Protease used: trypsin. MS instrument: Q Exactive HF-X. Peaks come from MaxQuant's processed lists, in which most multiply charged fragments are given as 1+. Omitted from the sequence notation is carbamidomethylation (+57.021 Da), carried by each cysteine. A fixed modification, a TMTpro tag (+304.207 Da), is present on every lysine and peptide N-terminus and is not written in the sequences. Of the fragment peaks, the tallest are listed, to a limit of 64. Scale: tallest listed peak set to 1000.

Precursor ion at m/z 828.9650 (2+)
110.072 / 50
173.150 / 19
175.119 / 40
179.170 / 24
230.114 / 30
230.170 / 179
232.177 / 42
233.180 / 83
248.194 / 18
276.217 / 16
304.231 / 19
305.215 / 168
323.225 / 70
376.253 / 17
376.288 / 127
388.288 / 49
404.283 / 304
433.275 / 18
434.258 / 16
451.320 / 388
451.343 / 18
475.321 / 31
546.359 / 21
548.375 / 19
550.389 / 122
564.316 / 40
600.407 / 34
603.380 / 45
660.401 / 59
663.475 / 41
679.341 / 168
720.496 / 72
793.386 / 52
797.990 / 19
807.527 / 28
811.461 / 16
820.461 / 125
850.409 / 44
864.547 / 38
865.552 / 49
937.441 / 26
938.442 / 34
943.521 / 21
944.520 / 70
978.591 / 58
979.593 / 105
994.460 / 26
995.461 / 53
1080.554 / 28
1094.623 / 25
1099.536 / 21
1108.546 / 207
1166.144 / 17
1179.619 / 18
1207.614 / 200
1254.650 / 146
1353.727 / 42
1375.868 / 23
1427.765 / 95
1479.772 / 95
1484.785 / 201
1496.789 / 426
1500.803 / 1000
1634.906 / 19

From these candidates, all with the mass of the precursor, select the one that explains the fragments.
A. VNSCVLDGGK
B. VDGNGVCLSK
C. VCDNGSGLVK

Answer: C
Ion matches (b and y): 2 for A, 3 for B and 14 for C.

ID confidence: high
Identified fragments:
whole tag: 305.215
a_1: 376.288
b_1: 404.283
y_1: 451.320
y_2: 550.389
b_2: 564.316
y_3: 663.475
b_3: 679.341
y_4: 720.496
b_4: 793.386
y_5: 807.527
parent-NH3^2: 820.461
b_5: 850.409
y_6: 864.547
b_6: 937.441
y_7: 978.591
b_7: 994.460